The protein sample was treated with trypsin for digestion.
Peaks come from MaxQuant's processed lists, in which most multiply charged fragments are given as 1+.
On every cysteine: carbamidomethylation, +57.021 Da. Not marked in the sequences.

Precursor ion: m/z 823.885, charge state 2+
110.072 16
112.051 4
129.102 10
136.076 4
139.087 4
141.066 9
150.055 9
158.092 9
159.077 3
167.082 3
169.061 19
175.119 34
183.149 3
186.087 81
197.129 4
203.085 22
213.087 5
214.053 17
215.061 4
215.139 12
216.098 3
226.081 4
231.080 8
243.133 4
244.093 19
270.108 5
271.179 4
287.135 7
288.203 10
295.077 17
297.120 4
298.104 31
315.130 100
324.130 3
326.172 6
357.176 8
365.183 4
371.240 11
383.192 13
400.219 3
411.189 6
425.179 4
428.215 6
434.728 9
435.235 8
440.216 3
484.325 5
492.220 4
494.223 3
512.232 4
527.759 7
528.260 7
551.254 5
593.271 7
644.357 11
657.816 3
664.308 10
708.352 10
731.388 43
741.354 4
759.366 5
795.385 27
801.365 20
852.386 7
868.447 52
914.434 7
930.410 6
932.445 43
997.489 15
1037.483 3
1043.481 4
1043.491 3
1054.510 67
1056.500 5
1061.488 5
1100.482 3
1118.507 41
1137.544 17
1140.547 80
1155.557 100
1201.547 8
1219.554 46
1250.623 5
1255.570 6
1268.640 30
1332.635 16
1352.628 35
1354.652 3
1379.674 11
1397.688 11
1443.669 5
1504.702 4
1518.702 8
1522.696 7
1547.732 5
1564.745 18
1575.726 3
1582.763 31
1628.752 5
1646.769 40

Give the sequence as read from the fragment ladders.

The precursor has m/z 823.885 and charge 2+, which gives a neutral mass of 1645.755 Da.

Starting from water plus a proton (19.018), the y series reads from the C-terminus:
y1 175.119: +156.101 = R
y2 288.203: +113.084 = L/I
y3 435.235: +147.032 = M(+15.99)
y5 708.352: +273.117 = possibly C(+57.02) + L/I, or S + W (order not shown)
y6 795.385: +87.033 = S
y7 932.445: +137.060 = H
y8 1061.488: +129.043 = E
y9 1118.507: +57.019 = G
y10 1219.554: +101.047 = T
y11 1332.635: +113.081 = L/I
y13 1575.726: +243.091 = possibly D + Q, or E + N, or G + W (order not shown)
Subtracting the last y ion from MH+: 71.04 = A

b series (read from the N-terminus; start 1.007, a proton):
b2 186.087: +185.080 = possibly A + N, or G + Q (order not shown)
b3 315.130: +129.043 = E
b4 428.215: +113.085 = L/I
b(n) 852.386: +424.171 = a stretch that the mass alone does not identify

Given the precursor mass, the b ion at 186.087 and the y ion at 1575.726 break bonds that are 114.04 apart: N

Putting the steps together: ANELTGEHS<273.117>M[+15.9949]LR. This is not a full sequence. L = Leu or Ile.

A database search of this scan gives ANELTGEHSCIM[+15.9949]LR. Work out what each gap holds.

- C[+57.0215]I: calculated 273.115, observed 273.117
The peptide's calculated mass is 1645.755 Da.

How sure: secure
Peak assignments:
175.12	y1
288.20	y2
435.24	y3
708.35	y5
795.39	y6
932.45	y7
1061.49	y8
1118.51	y9
1219.55	y10
1332.64	y11
1575.73	y13
186.09	b2
315.13	b3
428.22	b4
852.39	b8
271.18	y2-NH3
371.24	y3-CH4SO
484.33	y4-CH4SO
644.36	y5-CH4SO
731.39	y6-CH4SO
868.45	y7-CH4SO
914.43	y7-H2O
997.49	y8-CH4SO
1043.48	y8-H2O
1054.51	y9-CH4SO
1155.56	y10-CH4SO
1201.55	y10-H2O
1268.64	y11-CH4SO
657.82	y11-H2O(2+)
1397.69	y12-CH4SO
1443.67	y12-H2O
169.06	b2-NH3
297.12	b3-H2O
298.10	b3-NH3
411.19	b4-NH3
512.23	b5-NH3
158.09	a2
287.14	a3
400.22	a4
1646.77	prec
324.13	internal-GEH
357.18	internal-NEL
425.18	internal-TGEH
110.07	Imm-H